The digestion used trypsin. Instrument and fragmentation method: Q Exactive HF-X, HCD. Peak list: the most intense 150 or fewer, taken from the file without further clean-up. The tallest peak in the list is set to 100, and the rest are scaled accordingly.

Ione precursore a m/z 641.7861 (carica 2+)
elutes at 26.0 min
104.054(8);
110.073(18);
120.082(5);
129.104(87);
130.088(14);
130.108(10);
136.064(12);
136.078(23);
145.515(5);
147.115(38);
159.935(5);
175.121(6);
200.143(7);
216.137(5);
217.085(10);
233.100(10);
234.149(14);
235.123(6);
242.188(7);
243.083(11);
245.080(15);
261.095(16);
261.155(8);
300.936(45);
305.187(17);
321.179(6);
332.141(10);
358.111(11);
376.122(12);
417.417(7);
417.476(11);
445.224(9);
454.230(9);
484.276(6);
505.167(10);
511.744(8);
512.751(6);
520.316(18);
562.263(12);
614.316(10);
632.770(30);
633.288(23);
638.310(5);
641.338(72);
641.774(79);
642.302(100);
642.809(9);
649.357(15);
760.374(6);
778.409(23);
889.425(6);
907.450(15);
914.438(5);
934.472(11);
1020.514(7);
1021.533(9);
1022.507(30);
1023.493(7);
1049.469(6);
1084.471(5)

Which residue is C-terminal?
That is lysine (K).

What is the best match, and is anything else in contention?
(fo)-MTDEEESKASK
Est. probability: 0.85

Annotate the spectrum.
129.104 y1-H2O; 147.115 y1; 778.409 y7; 520.316 y5; 305.187 y3; 261.095 b2; 907.450 y8; 649.357 y6; 245.080 internal DE; 234.149 y2; 130.088 y1-NH3; 376.122 b3; 562.263 y10++; 243.083 b2-H2O; 358.111 b3-H2O; 233.100 a2; 217.085 internal TD; 505.167 b4; 130.108 y1-H2O iso1; 454.230 y8++; 445.224 y8-H2O++; 511.744 y9++; 104.054 imm. M; 200.143 internal KA; 216.137 y2-H2O